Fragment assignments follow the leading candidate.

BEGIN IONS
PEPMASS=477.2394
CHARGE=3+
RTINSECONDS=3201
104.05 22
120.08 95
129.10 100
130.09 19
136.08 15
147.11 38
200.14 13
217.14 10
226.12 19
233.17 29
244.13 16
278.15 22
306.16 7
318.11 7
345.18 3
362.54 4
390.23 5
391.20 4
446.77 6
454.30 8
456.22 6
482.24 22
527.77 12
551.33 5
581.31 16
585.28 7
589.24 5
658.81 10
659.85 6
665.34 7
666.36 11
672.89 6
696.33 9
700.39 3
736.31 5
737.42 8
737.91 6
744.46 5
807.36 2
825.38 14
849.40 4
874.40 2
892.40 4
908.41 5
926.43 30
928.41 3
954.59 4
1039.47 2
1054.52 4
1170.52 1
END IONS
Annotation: 104.05 = imm. M; 120.08 = imm. F; 129.10 = y1-18; 130.09 = y1-17; 147.11 = y1; 233.17 = a2; 244.13 = b4-17^2; 278.15 = y2; 345.18 = int(DKT); 391.20 = int(FDK); 482.24 = y4; 527.77 = y9^2; 581.31 = y5; 585.28 = y10^2; 658.81 = y11^2; 696.33 = y6; 807.36 = y7-18; 825.38 = y7; 849.40 = b7; 908.41 = y8-18; 926.43 = y8; 1054.52 = y9
Proposed sequence: LFDKTEDVGFMK (firm, 99%)
Mods: none
Precursor error: +0.3 ppm
Share of listed intensity explained: 73%
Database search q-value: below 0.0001
Source protein: E3 ubiquitin-protein ligase TRIM8 (Trim8, Q99PJ2)
Protein positions: 289-300
Residues whose order the peaks leave open: G9-F10

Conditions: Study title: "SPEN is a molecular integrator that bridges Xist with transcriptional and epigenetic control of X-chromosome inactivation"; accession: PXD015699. The sample comes from Mus musculus. Proteolysis was carried out with trypsin. Note that the data were acquired on Q Exactive HF-X with HCD fragmentation.